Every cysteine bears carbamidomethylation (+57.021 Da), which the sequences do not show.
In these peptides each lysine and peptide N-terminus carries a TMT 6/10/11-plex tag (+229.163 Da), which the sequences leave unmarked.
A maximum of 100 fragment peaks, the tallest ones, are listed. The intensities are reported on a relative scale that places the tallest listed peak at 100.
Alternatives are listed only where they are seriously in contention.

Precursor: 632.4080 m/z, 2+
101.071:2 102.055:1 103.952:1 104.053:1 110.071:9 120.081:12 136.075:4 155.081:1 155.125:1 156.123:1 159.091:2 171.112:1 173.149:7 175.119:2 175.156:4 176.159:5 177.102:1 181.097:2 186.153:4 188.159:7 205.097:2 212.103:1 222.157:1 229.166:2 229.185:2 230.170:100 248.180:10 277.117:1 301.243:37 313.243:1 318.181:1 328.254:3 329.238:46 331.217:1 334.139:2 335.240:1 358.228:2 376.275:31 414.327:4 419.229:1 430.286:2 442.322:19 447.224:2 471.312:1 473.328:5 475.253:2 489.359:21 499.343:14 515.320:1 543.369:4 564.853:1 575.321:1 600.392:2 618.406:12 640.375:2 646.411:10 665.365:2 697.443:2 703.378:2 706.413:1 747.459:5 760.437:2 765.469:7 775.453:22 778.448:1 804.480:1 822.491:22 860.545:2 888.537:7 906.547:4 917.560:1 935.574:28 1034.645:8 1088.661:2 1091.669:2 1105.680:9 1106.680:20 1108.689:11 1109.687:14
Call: VLGFELK
Reliability: confident
Elemental formula: C55[13C]8H104N10[15N]2O14; Calculated monoisotopic mass: 1262.8004 Da; Mass error: +0.8 ppm; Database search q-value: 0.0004; Protein match: WD repeat, SAM and U-box domain-containing protein 1 (Wdsub1, Q9D0I6); Residues: 223-229; Organism: Mus musculus; Measured neutral mass: 1262.801 Da; Order not shown by the fragments: none
Fragment assignments: y1 at 376.275 | y2 at 489.359 | y3 at 618.406 | y4 at 765.469 | y5 at 822.491 | y6 at 935.574 | b1 at 329.238 | b2 at 442.322 | b3 at 499.343 | b4 at 646.411 | b5 at 775.453 | b6 at 888.537 | y3-H2O at 600.392 | y4-H2O at 747.459 | y5-H2O at 804.480 | y6-H2O at 917.560 | a1 at 301.243 | a2 at 414.327 | a6 at 860.545 | internal LG at 171.112 | internal GF-CO at 177.102 | internal GF at 205.097 | internal FE at 277.117 | internal LGF at 318.181 | internal GFE at 334.139 | internal LGFE at 447.224 | immonium E at 102.055 | immonium F at 120.081 | whole tag at 230.170

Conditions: Derived from Mus musculus. Digested with trypsin. Tandem mass spectra were obtained on Q Exactive by means of HCD fragmentation.